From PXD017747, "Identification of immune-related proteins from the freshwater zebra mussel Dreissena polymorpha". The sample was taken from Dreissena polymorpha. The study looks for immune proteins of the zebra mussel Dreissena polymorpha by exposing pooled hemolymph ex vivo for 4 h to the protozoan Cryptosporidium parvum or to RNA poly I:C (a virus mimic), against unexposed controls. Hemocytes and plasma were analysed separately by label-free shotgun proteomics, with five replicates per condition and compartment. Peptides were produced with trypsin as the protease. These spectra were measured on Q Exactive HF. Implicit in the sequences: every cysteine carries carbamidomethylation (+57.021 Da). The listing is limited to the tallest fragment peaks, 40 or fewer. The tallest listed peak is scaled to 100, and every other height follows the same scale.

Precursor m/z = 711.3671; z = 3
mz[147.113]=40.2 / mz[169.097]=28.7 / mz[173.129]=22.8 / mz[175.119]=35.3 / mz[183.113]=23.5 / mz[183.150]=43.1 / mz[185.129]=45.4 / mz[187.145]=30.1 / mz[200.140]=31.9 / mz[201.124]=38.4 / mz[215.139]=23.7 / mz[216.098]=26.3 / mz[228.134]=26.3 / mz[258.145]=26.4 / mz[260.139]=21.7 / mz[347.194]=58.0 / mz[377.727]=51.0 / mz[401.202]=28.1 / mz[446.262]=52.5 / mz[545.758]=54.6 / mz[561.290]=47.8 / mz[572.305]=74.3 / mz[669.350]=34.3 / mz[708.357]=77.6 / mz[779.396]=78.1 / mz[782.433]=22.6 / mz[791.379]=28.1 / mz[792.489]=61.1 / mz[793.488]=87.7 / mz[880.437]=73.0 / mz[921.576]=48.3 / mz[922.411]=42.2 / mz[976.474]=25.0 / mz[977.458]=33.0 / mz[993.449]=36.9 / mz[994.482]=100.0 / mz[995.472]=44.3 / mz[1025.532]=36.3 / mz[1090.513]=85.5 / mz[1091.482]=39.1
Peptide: LTKDNPIENLNTAFDVAEK
Confidence: 99%
Alternative assignments: none
Elemental formula: C93H150N24O33; Bond coverage: 11 of 18; Protein: F-actin cross-linking protein (DPMN_090261, A0A9D4KXE1); Location: 195-213; Organism: Dreissena polymorpha; Measured neutral mass: 2131.079 Da; Order not fixed by the main ion series: L1-T2, K3-N5, P6-N9, A17-E18
Assignments: 994.482 (y9), 779.396 (y7), 708.357 (y6), 572.305 (b5), 880.437 (y8), 347.194 (y3), 446.262 (y4), 561.290 (y5), 147.113 (y1), 1025.532 (b9), 977.458 (y9-NH3), 200.140 (int NL-CO), 187.145 (a2), 258.145 (y2-H2O), 228.134 (int NL), 216.098 (int NT), 976.474 (y9-H2O), 215.139 (b2)